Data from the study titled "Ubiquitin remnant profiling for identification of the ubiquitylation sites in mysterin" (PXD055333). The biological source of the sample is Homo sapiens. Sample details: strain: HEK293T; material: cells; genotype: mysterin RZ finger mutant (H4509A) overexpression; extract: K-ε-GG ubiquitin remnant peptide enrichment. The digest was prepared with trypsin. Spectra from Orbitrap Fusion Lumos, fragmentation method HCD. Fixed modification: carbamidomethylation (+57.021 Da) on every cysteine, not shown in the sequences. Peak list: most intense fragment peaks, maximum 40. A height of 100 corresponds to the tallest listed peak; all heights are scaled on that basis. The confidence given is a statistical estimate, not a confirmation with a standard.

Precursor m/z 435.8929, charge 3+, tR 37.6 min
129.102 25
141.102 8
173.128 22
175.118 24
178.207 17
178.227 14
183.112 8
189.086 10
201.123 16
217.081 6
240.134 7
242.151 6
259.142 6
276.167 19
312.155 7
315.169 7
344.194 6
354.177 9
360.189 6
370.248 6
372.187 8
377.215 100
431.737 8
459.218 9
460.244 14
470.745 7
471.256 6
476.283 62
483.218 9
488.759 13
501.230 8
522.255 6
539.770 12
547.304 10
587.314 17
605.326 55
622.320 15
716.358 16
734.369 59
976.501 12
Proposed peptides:
#1 ISEK(+114.04)EEVTTR (prob. 99%)
Elemental formula: C53H92N16O22
Calculated mass: 1304.6572 Da
Intensity explained: 75%
Observed mass: 1304.657 Da
Residues whose order the peaks leave open: I1-S2
Peaks accounted for: 175.118 y1; 276.167 y2; 377.215 y3; 476.283 y4; 605.326 y5; 734.369 y6; 976.501 y7; 488.759 y7²⁺; 201.123 b2; 259.142 y2-NH3; 360.189 y3-NH3; 587.314 y5-H2O; 716.358 y6-H2O; 183.112 b2-H2O; 312.155 b3-H2O; 173.128 a2; 189.086 SE-CO internal; 217.081 SE internal; 344.194 EK(+114.04)-CO internal; 354.177 EK(+114.04)-H2O internal; 372.187 EK(+114.04) internal; 459.218 SEK(+114.04) internal; 483.218 EK(+114.04)E-H2O internal; 501.230 EK(+114.04)E internal